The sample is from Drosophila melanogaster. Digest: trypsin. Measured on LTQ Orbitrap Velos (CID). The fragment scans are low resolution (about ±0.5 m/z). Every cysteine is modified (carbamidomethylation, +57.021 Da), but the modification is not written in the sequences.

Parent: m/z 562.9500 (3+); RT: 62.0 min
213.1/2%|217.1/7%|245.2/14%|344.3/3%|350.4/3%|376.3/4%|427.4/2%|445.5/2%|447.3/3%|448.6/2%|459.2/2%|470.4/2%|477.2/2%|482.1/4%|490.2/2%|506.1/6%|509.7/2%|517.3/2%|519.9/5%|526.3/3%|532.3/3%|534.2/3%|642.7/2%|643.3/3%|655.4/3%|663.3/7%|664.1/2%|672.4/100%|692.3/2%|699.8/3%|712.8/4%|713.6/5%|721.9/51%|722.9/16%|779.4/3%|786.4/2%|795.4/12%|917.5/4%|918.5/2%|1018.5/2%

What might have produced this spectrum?
PFVPVETPKCPACGK
Posterior probability: 0.99

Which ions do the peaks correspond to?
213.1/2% none|217.1/7% a2|245.2/14% b2|344.3/3% b3|350.4/3% none|376.3/4% none|427.4/2% none|445.5/2% none|447.3/3% none|448.6/2% none|459.2/2% y8(2+)|470.4/2% none|477.2/2% none|482.1/4% none|490.2/2% none|506.1/6% none|509.7/2% none|517.3/2% none|519.9/5% none|526.3/3% none|532.3/3% y5|534.2/3% none|642.7/2% none|643.3/3% none|655.4/3% none|663.3/7% none|664.1/2% none|672.4/100% y12(2+)|692.3/2% y6|699.8/3% none|712.8/4% none|713.6/5% none|721.9/51% y13(2+)|722.9/16% none|779.4/3% none|786.4/2% none|795.4/12% y14(2+)|917.5/4% y8|918.5/2% y8 13C|1018.5/2% y9

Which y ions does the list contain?
y5, y6, y8, y9, y12, y13 and y14.

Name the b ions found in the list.
b2 and b3.

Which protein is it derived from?
Muscle LIM protein 1 (Mlp60A, P53777), residues 2 to 16.

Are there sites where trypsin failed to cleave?
Cleavage was missed after K9, for a total of 1.